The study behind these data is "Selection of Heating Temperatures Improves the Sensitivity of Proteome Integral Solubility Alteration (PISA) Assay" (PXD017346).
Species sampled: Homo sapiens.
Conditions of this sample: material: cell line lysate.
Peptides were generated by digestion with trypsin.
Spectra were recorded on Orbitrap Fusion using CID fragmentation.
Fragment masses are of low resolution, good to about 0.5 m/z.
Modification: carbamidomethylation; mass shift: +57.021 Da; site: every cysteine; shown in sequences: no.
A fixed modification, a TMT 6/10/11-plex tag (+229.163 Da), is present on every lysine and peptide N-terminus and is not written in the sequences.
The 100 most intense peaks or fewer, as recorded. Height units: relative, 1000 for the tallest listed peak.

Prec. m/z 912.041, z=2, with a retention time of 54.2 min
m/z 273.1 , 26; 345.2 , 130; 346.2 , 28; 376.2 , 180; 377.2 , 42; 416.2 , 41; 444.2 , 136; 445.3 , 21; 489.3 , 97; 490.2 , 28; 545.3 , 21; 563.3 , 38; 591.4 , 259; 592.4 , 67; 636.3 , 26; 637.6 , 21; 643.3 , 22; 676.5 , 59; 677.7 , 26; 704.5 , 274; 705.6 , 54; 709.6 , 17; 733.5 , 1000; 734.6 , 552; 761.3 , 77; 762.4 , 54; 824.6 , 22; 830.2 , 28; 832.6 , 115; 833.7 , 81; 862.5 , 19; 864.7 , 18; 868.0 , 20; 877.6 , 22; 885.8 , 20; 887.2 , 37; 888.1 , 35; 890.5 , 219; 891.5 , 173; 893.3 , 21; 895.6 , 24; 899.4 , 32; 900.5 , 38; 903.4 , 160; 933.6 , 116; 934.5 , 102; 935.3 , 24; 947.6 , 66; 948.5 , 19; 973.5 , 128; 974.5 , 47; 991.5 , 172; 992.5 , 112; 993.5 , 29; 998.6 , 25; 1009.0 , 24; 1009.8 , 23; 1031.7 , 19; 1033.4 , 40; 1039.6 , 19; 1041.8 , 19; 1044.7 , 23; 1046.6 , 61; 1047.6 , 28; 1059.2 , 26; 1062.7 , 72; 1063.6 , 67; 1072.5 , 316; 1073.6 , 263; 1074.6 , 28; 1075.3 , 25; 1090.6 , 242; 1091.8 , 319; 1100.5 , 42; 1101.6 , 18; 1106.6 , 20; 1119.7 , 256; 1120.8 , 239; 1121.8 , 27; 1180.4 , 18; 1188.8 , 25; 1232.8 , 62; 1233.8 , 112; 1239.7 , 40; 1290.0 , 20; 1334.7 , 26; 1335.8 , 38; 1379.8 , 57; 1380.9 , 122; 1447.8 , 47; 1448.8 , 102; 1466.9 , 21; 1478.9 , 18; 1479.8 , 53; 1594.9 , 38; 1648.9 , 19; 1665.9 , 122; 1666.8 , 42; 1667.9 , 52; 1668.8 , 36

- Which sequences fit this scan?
  DVFLGETVPFIK
Reliability: 99%

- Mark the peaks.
  b1 (345.2), y1 (376.2), y1 13C (377.2), b2 (444.2), b2 13C (445.3), y2 (489.3), y2 13C (490.2), a3 (563.3), b3 (591.4), b3 13C (592.4), y3 (636.3), a4 (676.5), b4 (704.5), b4 13C (705.6), y4 (733.5), y4 13C (734.6), b5 (761.3), y5 (832.6), b6 (890.5), y6 (933.6), b7-H2O (973.5), b7-H2O 13C (974.5), b7 (991.5), b7 13C (992.5), y7-H2O (1044.7), y7 (1062.7), b8-H2O (1072.5), b8-H2O 13C (1073.6), b8 (1090.6), y8 (1119.7), y9 (1232.8), b10 (1334.7), y10 (1379.8), b11 (1447.8), y11 (1478.9)